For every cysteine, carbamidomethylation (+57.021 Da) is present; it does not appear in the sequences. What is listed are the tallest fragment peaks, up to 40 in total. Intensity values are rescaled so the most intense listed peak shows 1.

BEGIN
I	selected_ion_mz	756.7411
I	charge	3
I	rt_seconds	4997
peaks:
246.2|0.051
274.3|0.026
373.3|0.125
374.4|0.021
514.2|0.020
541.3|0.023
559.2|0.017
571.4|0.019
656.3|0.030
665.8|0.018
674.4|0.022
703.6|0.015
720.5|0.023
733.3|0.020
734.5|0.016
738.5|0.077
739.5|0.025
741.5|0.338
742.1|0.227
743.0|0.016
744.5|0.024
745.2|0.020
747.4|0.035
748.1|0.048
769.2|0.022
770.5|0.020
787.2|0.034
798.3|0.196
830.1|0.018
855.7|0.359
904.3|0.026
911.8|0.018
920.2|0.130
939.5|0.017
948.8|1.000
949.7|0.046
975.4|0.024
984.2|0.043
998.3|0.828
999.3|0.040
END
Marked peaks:
y13^2+	741.5
y14^2+	798.3
y15^2+	855.7
y16^2+	920.2
y17^2+	948.8
y18^2+	998.3
b2	274.3
b3	373.3
b6	674.4
b7	787.2
b5-18	541.3
b6-18	656.3
a2	246.2
b3 13C	374.4
Leading candidate: CLVGEDIPLNQGCLKPLTIK (90%)
Mods: only the fixed ones
Elemental formula: C99H170N26O30S2
Precursor error: -0.1 ppm
Intensity explained: 78%
Bond coverage: 6 of 19
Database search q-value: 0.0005
Protein: 5-oxoprolinase (OXP1, P28273)
Location: 1050-1069
Organism: Saccharomyces cerevisiae
Precursor neutral mass: 2267.201 Da

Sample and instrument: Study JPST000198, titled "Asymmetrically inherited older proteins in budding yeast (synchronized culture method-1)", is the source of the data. In terms of species, the sample is from Saccharomyces cerevisiae. Experimental condition: material: mother cells; treatment: alpha-factor synchronization; time: one cell cycle after G1 release; fraction: fraction 10. Protein digestion was performed with trypsin. The data come from LTQ Orbitrap. MS2 resolution: low (0.5 m/z tolerance).